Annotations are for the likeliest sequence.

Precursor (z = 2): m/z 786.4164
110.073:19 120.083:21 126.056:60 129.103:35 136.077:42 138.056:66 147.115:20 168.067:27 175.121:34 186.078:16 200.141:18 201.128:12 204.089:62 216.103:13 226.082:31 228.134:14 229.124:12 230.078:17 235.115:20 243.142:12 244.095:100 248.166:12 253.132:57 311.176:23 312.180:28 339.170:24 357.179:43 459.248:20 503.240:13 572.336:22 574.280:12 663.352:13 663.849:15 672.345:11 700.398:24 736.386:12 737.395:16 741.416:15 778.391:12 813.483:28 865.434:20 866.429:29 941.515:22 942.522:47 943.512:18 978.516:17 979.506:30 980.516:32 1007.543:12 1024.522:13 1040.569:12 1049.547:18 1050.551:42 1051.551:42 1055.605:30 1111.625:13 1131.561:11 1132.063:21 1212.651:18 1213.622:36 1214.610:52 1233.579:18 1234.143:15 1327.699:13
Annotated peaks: y1+ +R 175.121 | y2+ +H 312.180 | y3+ +F 459.248 | y4+ +L 572.336 | y5+ +Q 700.398 | y6+ +L 813.483 | y7+ +E 942.522 | y8+ +L 1055.605 | y10++ +QC[Carbamidomethyl] 672.345 | b2+ +LD 229.124 | b3+ +Q 357.179 | y10-H2O++ 663.352 | y10-NH3++ 663.849 | b3-H2O+ 339.170 | a2+ 201.128 | immonium H 110.073 | immonium F 120.083
Putative IDs:
1) LDQC[Carbamidomethyl]LELQLFHR [very strong]
Calculated mass: 1570.7926 Da; Mass error: +16.3 ppm; Matched intensity: 25%; Backbone bonds with an ion: 10 of 11; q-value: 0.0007; Source protein: Spectrin alpha chain, non-erythrocytic 1 (SPTAN1, Q13813); Cleavage: one end was not made by the enzyme; Residues the ladder does not order: L1-D2

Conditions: The biological source of the sample is Homo sapiens. Recorded for this sample: strain: HK-2; material: cells. Peptides were generated by digestion with trypsin. MS2 spectra: HCD, acquired on Q Exactive.